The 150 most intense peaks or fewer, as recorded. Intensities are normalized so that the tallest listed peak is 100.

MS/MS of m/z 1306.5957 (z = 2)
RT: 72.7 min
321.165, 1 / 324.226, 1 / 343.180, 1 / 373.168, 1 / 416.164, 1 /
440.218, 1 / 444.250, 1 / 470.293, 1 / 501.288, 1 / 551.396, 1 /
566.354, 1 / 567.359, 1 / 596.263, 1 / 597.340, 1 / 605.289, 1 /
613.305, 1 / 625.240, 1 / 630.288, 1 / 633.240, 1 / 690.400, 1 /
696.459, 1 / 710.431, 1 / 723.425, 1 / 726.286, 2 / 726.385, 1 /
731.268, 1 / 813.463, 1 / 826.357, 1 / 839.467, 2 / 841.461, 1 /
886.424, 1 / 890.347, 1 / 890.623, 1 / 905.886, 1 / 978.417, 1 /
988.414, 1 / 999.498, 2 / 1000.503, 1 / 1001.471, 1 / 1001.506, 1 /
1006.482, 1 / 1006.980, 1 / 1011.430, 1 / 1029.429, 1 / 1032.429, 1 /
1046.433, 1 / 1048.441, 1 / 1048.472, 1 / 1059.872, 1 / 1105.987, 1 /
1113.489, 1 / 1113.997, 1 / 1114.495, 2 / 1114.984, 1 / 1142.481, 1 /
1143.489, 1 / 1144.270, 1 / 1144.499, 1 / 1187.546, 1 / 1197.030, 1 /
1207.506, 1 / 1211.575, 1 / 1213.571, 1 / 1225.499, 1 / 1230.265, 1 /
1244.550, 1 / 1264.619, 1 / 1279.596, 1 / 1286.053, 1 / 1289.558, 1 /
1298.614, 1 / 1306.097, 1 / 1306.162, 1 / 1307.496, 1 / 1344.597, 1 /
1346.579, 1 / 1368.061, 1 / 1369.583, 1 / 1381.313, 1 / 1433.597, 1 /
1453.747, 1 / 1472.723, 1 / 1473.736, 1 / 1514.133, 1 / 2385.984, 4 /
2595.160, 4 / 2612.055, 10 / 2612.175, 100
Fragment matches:
b5 597.34
y5 625.24
b6 710.43
y6 726.29
b7 839.47
y8 988.41
b8 999.50
b8 isotope 1000.50
y20++ 1113.49
y20++ isotope 1114.00
y10 1142.48
b10 1211.58
y12 1344.60
y21 2385.98
prec 2612.18
Candidates, best first:
#1 ILC(cam)PLLEC(cam)PDGTTPGYVTGTC(cam)C(cam)K: 60%

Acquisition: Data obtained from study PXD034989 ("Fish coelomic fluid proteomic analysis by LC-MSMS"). Cleaved with trypsin. Instrument = timsTOF Pro.